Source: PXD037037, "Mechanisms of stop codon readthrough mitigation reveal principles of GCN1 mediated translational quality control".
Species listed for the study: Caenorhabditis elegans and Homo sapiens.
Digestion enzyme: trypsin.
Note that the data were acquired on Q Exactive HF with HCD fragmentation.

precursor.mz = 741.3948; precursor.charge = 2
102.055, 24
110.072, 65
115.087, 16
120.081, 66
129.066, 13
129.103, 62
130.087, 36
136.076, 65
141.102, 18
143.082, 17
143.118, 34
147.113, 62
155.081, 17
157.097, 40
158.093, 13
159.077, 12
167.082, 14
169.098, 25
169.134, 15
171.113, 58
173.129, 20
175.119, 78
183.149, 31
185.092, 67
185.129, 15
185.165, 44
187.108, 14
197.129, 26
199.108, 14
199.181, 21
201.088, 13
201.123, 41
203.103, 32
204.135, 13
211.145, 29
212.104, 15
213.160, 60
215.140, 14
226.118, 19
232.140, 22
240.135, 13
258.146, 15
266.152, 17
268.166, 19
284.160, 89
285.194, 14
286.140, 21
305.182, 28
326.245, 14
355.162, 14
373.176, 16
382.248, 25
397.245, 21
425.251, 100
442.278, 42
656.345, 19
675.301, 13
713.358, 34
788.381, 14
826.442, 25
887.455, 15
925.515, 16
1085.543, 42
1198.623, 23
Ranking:
1) SPVIC(cam)VLGHVDTGK: secure
Chemical formula: C64H108N18O20S
Precursor error: +2.9 ppm
Intensity explained: 36%
Cleavages seen: 10 of 13
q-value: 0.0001
Protein match: Eukaryotic translation initiation factor 5B (iffb-1, G5EGT7)
Taxon: Caenorhabditis elegans
Matched peaks: b3 at 284.160; b2 at 185.092; immonium H at 110.072; y1 at 147.113; y1-18 at 129.103; y10 at 1085.543; a2 at 157.097; y1-17 at 130.087; y7 at 713.358; y3 at 305.182; b8 at 826.442; y11 at 1198.623; b4 at 397.245; b6 at 656.345; b3-18 at 266.152; y9 at 925.515; y2-17 at 187.108; b2-18 at 167.082; y2 at 204.135